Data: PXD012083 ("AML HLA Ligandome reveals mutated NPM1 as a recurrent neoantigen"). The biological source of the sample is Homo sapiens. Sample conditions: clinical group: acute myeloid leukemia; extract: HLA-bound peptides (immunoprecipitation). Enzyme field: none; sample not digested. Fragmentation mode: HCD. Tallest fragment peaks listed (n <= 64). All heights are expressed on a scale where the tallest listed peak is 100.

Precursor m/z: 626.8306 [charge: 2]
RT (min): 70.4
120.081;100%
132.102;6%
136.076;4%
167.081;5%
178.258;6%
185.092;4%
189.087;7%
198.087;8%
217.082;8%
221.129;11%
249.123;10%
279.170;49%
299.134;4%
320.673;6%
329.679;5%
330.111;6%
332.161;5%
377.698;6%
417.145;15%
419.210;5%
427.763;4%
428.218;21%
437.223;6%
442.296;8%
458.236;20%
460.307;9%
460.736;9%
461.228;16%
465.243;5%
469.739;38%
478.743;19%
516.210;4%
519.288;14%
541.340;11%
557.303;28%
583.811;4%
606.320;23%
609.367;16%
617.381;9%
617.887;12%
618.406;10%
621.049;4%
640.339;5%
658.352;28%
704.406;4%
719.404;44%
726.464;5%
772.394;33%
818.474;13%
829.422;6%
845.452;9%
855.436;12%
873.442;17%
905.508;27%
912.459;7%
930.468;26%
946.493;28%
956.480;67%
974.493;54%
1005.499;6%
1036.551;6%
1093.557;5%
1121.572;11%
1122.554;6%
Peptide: RSVDVTNTTFL (near certain)
Bond coverage: 7 of 10
Taxon: Homo sapiens
Identified fragments:
120.081 immonium F
132.102 y1
221.129 TF-CO internal
249.123 TF internal
279.170 y2
320.673 b6-H2O²⁺
329.679 b6²⁺
377.698 b7-H2O²⁺
428.218 b8-H2O²⁺
437.223 b8²⁺
458.236 b4
478.743 b9-H2O²⁺
557.303 b5
640.339 b6-H2O
658.352 b6
772.394 b7
845.452 a8
855.436 b8-H2O
873.442 b8
946.493 a9
956.480 b9-H2O
974.493 b9